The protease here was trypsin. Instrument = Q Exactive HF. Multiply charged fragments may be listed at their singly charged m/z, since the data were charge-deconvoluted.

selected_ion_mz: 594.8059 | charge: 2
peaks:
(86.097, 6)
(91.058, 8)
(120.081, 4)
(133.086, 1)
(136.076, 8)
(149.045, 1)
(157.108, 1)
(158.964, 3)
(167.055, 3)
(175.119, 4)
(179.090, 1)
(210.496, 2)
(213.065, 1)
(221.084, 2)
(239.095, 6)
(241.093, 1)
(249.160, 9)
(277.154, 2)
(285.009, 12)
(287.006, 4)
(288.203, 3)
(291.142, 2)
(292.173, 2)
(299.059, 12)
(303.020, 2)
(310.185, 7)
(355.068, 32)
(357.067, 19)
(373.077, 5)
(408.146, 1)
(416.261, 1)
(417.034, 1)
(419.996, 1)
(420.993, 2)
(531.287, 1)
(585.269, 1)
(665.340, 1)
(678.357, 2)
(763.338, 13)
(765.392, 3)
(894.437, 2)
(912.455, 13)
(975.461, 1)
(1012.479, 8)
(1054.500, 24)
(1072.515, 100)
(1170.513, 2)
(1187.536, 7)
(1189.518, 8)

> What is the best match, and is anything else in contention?
YIFSFDIQR
Est. probability: 99%

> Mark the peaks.
86.097 is immonium L/I | 120.081 is immonium F | 136.076 is immonium Y | 157.108 is y1-18 | 175.119 is y1 | 249.160 is a2 | 277.154 is b2 | 416.261 is y3 | 531.287 is y4 | 678.357 is y5 | 765.392 is y6 | 894.437 is y7-18 | 912.455 is y7

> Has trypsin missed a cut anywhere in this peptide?
It has none.

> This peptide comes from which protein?
Neurotransmitter-gated ion-channel transmembrane domain-containing protein (NVIE_021530, A0A060HTK4), residues 187 to 195.

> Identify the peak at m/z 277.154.
The ion b2 accounts for m/z 277.154: the first 2 residues (YI), charge 1+.